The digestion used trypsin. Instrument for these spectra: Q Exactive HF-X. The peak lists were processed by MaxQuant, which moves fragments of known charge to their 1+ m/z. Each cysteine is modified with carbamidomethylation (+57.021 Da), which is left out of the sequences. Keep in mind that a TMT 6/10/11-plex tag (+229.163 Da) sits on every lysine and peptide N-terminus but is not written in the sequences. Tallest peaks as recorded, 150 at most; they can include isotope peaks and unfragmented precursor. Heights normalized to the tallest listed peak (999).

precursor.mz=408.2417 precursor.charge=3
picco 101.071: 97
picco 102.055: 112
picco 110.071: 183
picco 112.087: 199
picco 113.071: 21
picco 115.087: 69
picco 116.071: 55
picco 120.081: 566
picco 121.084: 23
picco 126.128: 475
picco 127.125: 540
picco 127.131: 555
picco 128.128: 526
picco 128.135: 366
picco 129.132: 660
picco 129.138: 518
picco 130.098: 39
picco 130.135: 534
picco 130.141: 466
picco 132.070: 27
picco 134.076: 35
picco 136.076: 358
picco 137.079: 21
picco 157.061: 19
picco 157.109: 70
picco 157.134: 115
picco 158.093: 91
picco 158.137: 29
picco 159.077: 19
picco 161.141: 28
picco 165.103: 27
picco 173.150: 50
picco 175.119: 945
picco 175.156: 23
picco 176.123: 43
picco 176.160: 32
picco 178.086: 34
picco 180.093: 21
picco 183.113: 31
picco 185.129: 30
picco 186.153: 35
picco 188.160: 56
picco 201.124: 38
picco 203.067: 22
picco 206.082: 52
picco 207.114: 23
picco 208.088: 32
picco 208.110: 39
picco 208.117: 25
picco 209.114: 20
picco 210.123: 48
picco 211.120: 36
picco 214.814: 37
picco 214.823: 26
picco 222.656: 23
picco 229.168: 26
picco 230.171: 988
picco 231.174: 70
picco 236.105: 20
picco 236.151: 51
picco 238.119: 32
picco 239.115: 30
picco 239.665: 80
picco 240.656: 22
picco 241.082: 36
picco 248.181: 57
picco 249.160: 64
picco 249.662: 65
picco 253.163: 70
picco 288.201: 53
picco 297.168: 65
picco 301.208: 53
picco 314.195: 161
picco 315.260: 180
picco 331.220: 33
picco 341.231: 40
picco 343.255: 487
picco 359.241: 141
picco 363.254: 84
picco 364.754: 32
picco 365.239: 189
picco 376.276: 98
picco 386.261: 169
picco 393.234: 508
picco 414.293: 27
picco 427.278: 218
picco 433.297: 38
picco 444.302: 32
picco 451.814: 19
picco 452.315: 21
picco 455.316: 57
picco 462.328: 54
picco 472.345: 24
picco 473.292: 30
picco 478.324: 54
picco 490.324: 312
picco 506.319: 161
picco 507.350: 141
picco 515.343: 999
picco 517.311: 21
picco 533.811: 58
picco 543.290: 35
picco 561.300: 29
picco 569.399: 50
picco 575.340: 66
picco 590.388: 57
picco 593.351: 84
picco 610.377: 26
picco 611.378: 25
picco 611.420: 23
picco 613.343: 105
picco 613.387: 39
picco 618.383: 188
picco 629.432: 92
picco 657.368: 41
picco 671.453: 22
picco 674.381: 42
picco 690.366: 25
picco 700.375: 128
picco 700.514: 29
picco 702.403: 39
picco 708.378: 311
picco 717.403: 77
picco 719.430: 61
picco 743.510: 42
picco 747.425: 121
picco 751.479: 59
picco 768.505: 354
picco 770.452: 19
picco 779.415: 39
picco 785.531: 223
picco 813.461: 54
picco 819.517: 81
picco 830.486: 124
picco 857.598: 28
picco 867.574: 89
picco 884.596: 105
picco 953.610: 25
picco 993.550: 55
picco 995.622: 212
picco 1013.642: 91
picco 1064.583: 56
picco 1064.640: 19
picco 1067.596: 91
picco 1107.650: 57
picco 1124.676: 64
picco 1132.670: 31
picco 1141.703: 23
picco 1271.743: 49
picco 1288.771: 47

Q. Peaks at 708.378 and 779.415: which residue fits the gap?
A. Peak-to-peak difference 71.037; matches alanine (A), residue mass 71.037.

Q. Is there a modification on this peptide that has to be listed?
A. No modifications to list.

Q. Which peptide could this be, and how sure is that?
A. YISDALRR
Reliability: 99%

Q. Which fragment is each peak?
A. 112.087 is imm. R-NH3 | 126.128 is reporter ion | 127.125 is reporter ion | 127.131 is reporter ion | 128.128 is reporter ion | 128.135 is reporter ion | 129.132 is reporter ion | 129.138 is reporter ion | 130.135 is reporter ion | 130.141 is reporter ion | 136.076 is imm. Y | 137.079 is imm. Y iso1 | 157.109 is y(1)-H2O | 158.093 is y(1)-NH3 | 175.119 is y(1) | 176.123 is y(1) iso1 | 222.656 is y(3)(2+) | 230.171 is tag ion | 231.174 is tag ion iso1 | 249.662 is y(4)-NH3(2+) | 314.195 is y(2)-NH3 | 331.220 is y(2) | 341.231 is internal-ALR | 365.239 is a(1) | 393.234 is b(1) | 427.278 is y(3)-NH3 | 444.302 is y(3) | 478.324 is a(2) | 506.319 is b(2) | 515.343 is y(4) | 575.340 is b(3)-H2O | 593.351 is b(3) | 613.343 is y(5)-NH3 | 690.366 is b(4)-H2O | 700.375 is y(6)-NH3 | 708.378 is b(4) | 717.403 is y(6) | 779.415 is b(5) | 813.461 is y(7)-NH3 | 830.486 is y(7)

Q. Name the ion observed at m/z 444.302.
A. Ion y(3) is the peak at m/z 444.302: the last 3 residues (LRR), charge 1+.

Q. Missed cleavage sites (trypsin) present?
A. 1, C-terminal to R7.

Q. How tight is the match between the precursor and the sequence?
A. The calculated m/z equals 408.2417; accordingly, the error equals 0.0 ppm.